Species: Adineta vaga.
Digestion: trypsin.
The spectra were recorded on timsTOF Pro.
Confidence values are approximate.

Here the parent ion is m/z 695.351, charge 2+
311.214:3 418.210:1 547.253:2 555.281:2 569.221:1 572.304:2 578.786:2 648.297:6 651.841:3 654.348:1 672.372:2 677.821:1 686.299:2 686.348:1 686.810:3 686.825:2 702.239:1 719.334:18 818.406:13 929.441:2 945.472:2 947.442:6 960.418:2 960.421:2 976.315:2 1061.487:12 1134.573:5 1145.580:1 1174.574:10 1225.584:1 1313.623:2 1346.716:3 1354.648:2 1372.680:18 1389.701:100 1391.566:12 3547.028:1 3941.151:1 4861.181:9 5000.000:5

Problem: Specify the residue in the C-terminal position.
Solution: That is arginine (R).

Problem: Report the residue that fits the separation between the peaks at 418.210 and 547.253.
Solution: A difference of 129.043 is observed; it matches glutamate (E), residue mass 129.043.

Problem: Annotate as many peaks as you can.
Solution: {"418.210": "y3 +NER", "547.253": "y4 +E", "648.297": "y5 +T", "719.334": "y6 +A", "818.406": "y7 +V", "947.442": "y8 +E", "1061.487": "y9 +N", "1174.574": "y10 +L", "651.841": "y11^2+ +K", "572.304": "b5", "929.441": "y8-H2O", "578.786": "y10-H2O^2+", "555.281": "b5-NH3", "654.348": "b6-NH3", "686.348": "precursor-H2O^2+", "686.825": "precursor-NH3^2+", "1389.701": "precursor"}

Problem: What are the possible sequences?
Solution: SKLNEVATENER
How sure: secure
Next best: none in contention